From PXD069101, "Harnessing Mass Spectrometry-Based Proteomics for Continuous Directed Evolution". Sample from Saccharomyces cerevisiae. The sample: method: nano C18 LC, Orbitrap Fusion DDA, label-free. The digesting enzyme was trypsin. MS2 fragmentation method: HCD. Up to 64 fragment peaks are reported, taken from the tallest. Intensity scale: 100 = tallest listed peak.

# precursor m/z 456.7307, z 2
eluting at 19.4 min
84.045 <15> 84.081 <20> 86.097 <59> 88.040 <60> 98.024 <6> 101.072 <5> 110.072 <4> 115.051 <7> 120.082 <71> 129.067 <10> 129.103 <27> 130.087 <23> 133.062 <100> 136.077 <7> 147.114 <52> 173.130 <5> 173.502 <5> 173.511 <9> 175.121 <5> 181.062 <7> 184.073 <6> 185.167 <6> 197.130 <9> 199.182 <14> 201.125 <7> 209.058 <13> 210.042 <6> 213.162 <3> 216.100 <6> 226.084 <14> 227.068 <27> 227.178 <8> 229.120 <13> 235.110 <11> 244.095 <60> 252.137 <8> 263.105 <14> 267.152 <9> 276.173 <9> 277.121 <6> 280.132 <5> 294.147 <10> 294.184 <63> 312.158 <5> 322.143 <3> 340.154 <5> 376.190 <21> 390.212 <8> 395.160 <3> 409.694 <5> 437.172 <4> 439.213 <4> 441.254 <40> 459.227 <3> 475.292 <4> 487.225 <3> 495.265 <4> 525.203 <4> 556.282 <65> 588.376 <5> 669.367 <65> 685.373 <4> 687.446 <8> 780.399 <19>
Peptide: DQIDFFK (prob. 99%)
Chemical formula: C43H61N9O13
Calculated monoisotopic mass: 911.4389 Da
Share of listed intensity explained: 70%
Source protein: Homocitrate dehydratase, mitochondrial (ACO2, P39533)
Residues: 768-774
Stretches of unproven order: D1-Q2
Interpreted peaks:
- 84.045: Q-NH3 immonium
- 84.081: K-NH3 immonium
- 86.097: L/I immonium
- 88.040: a1+
- 101.072: Q immonium
- 120.082: F immonium
- 129.103: y1-H2O+
- 130.087: y1-NH3+
- 147.114: y1+
- 201.125: int ID-CO
- 216.100: a2+
- 226.084: b2-H2O+
- 227.068: b2-NH3+
- 229.120: int ID
- 235.110: int DF-CO
- 244.095: b2+
- 263.105: int DF
- 276.173: y2-H2O+
- 294.184: y2+
- 340.154: b3-NH3+
- 376.190: int IDF
- 390.212: y6-H2O++
- 441.254: y3+
- 556.282: y4+
- 669.367: y5+
- 780.399: y6-NH3+